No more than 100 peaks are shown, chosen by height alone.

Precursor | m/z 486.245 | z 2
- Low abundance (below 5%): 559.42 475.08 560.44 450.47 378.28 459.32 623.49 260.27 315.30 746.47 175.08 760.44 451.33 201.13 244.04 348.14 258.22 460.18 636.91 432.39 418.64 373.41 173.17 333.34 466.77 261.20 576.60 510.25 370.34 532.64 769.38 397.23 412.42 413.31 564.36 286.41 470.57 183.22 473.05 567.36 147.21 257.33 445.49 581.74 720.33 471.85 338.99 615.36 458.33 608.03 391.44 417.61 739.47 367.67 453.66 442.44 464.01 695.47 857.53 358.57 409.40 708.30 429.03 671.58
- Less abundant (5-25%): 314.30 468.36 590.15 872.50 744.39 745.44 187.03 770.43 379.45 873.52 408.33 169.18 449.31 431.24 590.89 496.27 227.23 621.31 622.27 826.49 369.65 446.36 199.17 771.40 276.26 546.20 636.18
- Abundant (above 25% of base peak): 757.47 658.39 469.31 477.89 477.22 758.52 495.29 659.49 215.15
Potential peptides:
  VDVYSFNK (almost certain)
Molecular formula: C45H66N10O14
Bond coverage: 6 of 7
Identified fragments:
- y1, 147.21
- a2, 187.03
- b2, 215.15
- b3, 314.30
- y6^2, 379.45
- y3, 408.33
- y3+i, 409.40
- a4, 449.31
- b4-18, 459.32
- y4, 495.29
- y4+i, 496.27
- b5, 564.36
- y5, 658.39
- y5+i, 659.49
- y6-18, 739.47
- y6, 757.47
- y6+i, 758.52
- y7, 872.50
- y7+i, 873.52

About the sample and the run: Organisms in this study: Bathymodiolus thermophilus and Bathymodiolus azoricus. Experimental condition: material: gill tissue. The enzyme used for digestion was trypsin. MS2 resolution: low (0.5 m/z tolerance).